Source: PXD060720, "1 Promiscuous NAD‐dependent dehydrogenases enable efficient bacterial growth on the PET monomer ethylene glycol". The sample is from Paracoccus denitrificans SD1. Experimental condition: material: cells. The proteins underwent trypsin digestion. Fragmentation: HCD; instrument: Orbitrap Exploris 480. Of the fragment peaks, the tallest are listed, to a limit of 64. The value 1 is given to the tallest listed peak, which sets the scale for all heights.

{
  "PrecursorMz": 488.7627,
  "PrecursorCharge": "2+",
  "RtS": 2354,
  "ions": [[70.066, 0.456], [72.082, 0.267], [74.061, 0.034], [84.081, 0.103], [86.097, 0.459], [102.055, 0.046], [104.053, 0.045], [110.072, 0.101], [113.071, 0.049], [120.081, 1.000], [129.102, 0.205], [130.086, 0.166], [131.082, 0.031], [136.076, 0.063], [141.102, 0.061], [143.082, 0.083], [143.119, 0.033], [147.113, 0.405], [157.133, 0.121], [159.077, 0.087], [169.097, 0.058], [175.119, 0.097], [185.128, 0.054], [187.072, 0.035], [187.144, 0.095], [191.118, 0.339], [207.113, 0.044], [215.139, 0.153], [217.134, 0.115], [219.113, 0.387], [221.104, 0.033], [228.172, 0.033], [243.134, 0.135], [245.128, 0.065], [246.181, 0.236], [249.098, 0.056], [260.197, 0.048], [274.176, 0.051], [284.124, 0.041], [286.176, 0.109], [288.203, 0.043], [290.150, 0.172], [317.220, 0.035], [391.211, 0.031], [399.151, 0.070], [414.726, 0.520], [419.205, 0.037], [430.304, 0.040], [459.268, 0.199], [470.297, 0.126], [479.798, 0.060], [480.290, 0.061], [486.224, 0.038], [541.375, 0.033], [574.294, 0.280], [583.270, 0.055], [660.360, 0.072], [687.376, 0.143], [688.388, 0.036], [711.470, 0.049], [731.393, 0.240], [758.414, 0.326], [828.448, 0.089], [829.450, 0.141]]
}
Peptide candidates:
* FAAIDGINR (95%)
Mass error: -3.0 ppm
Explained intensity: 40%
Backbone bonds with an ion: 6 of 8
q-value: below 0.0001
Observed mass: 975.511 Da
Order taken from the database: G6-N8
Assignments: 86.097 -> immonium L/I; 120.081 -> immonium F; 175.119 -> y1; 191.118 -> a2; 219.113 -> b2; 290.150 -> b3; 459.268 -> y4; 574.294 -> y5; 687.376 -> y6; 758.414 -> y7; 829.450 -> y8
Probable second peptide in the scan: FPADDIAVK, charge 2, m/z 488.26; its peaks: 147.113 -> y1; 245.128 -> b2; 246.181 -> y2; 317.220 -> y3; 430.304 -> y4; 660.360 -> y6; 731.393 -> y7; 828.448 -> y8